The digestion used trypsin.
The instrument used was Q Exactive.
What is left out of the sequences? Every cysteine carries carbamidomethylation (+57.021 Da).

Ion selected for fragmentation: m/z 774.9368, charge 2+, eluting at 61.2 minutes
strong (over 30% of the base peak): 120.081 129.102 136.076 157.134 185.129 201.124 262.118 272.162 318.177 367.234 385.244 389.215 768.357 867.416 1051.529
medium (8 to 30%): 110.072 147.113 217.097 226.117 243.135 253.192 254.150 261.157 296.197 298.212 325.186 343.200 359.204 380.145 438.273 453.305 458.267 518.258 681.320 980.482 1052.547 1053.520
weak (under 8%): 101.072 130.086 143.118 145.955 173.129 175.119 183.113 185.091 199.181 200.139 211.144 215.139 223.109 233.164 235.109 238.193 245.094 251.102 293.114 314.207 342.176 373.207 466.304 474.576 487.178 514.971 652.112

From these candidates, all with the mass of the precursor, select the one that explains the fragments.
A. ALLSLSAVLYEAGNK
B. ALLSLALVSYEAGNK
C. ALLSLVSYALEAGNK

Select B (ALLSLALVSYEAGNK).

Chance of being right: 99%
Peaks accounted for: y1-H2O 129.102, y1-NH3 130.086, immonium Y 136.076, y1 147.113, a2 157.134, internal LS-CO 173.129, internal LS-H2O 183.113, b2 185.129, internal LS 201.124, internal SY-CO 223.109, internal SY 251.102, internal SLA-H2O 254.150, y2 261.157, internal SLA 272.162, internal YE 293.114, internal LLS-H2O 296.197, b3 298.212, internal LLS 314.207, y3 318.177, b4-H2O 367.234, internal SYE 380.145, b4 385.244, y4 389.215, y5 518.258, y6 681.320, y7 768.357, y8 867.416, y10 1051.529